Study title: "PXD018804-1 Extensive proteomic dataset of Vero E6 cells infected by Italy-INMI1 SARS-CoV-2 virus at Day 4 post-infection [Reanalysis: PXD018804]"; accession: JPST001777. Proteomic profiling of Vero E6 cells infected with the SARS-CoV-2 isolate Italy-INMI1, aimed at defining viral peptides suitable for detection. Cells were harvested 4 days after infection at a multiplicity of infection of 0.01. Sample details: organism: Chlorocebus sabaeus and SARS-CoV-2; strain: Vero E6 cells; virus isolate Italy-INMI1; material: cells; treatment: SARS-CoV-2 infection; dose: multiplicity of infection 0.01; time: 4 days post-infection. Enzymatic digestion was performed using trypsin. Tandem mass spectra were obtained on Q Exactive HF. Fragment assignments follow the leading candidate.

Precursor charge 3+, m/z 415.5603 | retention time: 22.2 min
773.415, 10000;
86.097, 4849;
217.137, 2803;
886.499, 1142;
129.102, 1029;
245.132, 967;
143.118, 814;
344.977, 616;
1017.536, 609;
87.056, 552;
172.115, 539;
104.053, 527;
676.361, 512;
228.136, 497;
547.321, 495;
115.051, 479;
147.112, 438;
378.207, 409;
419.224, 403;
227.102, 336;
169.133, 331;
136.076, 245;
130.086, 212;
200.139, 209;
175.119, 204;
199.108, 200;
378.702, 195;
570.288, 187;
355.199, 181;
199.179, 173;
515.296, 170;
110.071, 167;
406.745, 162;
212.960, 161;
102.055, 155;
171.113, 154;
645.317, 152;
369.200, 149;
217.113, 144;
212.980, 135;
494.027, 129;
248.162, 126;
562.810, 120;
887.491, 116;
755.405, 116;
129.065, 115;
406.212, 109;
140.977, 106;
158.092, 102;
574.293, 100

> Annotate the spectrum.
y1 +K: 147.11
y4 +SQG: 419.22
y5 +K: 547.32
y6 +E: 676.36
y7 +P: 773.42
y8 +L: 886.50
y9 +M: 1017.54
b2 +GG: 115.05
b3 +I: 228.14
y1-H2O: 129.10
y1-NH3: 130.09
y7-H2O: 755.41
y7-H2O²⁺: 378.21
a2: 87.06
a3: 200.14
int. GI-CO: 143.12
int. GI: 171.11
int. PE-CO: 199.11
int. IM-CO: 217.14
int. PE: 227.10
int. IM: 245.13
int. PEK: 355.20
int. PEKSQ: 570.29
imm L/I: 86.10
imm E: 102.06
imm M: 104.05

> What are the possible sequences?
- GGIMLPEKSQGK: 0.99

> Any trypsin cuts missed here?
1, located after K8.

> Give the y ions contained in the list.
y1, y4, y5, y6, y7, y8 and y9.